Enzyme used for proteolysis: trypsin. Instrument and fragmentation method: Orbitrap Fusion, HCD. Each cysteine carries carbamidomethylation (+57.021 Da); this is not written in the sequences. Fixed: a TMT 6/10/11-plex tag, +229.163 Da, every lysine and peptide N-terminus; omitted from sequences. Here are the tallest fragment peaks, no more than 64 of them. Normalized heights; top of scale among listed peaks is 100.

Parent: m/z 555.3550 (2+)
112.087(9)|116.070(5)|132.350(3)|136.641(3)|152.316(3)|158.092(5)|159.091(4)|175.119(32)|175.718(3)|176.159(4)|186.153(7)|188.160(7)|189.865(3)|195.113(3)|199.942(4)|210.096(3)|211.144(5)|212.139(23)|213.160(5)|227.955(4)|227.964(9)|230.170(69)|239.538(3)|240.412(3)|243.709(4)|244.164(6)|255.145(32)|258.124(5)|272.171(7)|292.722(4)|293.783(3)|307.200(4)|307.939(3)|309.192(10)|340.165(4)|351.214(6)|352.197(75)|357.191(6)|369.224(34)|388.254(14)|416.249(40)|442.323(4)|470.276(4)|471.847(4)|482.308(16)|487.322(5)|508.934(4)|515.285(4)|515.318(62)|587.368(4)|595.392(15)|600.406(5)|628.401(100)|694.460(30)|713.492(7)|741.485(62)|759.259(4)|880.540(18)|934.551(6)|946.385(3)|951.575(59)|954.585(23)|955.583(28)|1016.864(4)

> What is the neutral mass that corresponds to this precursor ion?
1108.695 Da, from (m/z − 1.00728) × 2.

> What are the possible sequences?
WVLLPPR, 99%

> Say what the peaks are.
- 175.12: y1
- 272.17: y2
- 369.22: y3
- 482.31: y4
- 595.39: y5
- 694.46: y6
- 416.25: b1
- 515.32: b2
- 628.40: b3
- 741.49: b4
- 158.09: y1-NH3
- 255.15: y2-NH3
- 351.21: y3-H2O
- 352.20: y3-NH3
- 388.25: a1
- 487.32: a2
- 600.41: a3
- 713.49: a4
- 195.11: int(PP)
- 211.14: int(LP)
- 213.16: int(VL)
- 112.09: R-NH3 immonium
- 159.09: W immonium
- 230.17: whole tag

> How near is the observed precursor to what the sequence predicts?
Compared with the calculated m/z (555.3553), the error amounts to -0.5 ppm.

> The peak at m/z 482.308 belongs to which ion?
m/z: 482.308 | Ion: y4 | Description: the last 4 residues (LPPR), charge 1+